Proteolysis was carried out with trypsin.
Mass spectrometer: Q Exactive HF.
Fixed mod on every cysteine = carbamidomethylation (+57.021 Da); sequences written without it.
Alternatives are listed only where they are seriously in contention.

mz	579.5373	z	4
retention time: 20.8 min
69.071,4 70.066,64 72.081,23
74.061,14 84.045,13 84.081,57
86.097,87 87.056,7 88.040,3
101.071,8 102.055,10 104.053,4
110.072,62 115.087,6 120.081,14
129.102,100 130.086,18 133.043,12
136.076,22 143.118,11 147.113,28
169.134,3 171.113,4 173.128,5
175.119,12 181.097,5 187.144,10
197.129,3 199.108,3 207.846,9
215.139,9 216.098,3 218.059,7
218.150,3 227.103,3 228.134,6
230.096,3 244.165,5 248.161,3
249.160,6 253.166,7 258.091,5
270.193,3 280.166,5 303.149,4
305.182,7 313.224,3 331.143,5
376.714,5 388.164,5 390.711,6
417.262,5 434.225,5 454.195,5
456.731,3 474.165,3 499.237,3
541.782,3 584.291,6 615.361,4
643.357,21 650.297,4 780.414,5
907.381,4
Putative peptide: IRFPEHCGIGIKPCSEEGTK 99%
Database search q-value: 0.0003
Assigned peaks:
m/z 70.066: imm(P)
m/z 74.061: y1++
m/z 84.045: imm(E-H2O)
m/z 84.081: imm(K-NH3)
m/z 86.097: imm(L/I)
m/z 102.055: imm(E)
m/z 110.072: imm(H)
m/z 120.081: imm(F)
m/z 129.102: y1-H2O
m/z 130.086: y1-NH3
m/z 133.043: imm(C(cam))
m/z 143.118: internal GI-CO
m/z 147.113: y1
m/z 171.113: internal GI
m/z 199.108: internal PE-CO
m/z 218.059: internal CG
m/z 227.103: internal PE
m/z 228.134: internal GIG
m/z 230.096: internal PC-CO
m/z 248.161: y2
m/z 253.166: b2-NH3
m/z 258.091: internal PC
m/z 270.193: b2
m/z 305.182: y3
m/z 331.143: internal CGI
m/z 388.164: internal CGIG
m/z 390.711: b6++
m/z 417.262: b3
m/z 434.225: y4
m/z 454.195: y8++
m/z 474.165: internal PCSE
m/z 499.237: b8++
m/z 584.291: b10++
m/z 615.361: a5
m/z 643.357: b5
m/z 650.297: y6
m/z 780.414: b6
m/z 907.381: y8